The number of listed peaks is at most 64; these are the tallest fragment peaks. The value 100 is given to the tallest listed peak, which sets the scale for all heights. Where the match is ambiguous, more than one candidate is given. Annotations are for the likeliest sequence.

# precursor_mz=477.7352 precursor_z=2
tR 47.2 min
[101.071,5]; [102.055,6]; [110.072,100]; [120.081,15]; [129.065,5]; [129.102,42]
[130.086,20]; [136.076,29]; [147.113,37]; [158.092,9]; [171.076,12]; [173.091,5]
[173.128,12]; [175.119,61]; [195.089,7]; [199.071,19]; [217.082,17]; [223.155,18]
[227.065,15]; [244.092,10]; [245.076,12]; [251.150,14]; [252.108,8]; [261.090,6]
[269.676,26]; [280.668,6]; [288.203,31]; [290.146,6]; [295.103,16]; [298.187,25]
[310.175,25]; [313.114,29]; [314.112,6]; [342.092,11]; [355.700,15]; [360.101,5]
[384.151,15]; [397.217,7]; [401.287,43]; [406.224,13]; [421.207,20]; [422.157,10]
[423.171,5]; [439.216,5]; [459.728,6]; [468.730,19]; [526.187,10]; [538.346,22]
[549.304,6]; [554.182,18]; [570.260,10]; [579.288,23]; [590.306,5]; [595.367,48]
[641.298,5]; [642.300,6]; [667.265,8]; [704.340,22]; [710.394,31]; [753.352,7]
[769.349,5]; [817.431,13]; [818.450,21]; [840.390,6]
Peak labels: y1 at 175.119 | y2 at 288.203 | y3 at 401.287 | y4 at 538.346 | y4++ at 269.676 | y5 at 595.367 | y5++ at 298.187 | y6 at 710.394 | y6++ at 355.700 | y7++ at 406.224 | b2 at 245.076 | b3 at 360.101 | b5 at 554.182 | b6 at 667.265 | y1-NH3 at 158.092 | y7-H2O++ at 397.217 | b2-H2O at 227.065 | b3-H2O at 342.092 | a2 at 217.082 | a5 at 526.187 | prec-H2O++ at 468.730 | int(GH) at 195.089 | int(HL-CO) at 223.155 | int(HL) at 251.150 | immonium H at 110.072
Proposed peptides:
- (+27.99)-DTDGHLIR, 90%
Chemical formula: C39H63N13O15
Matched intensity: 53%
Bonds covered: 7 of 7
Taxon: Mus musculus
Precursor neutral mass: 953.456 Da

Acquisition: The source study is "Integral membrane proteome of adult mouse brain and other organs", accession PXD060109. Source organism: Mus musculus. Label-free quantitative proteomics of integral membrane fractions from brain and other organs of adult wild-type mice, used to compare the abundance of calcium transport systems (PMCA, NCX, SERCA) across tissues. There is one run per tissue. Conditions of this sample: genotype: wild type; material: kidney; extract: integral membrane fraction (carbonate-extracted); time: adult. Proteins were cut into peptides with trypsin.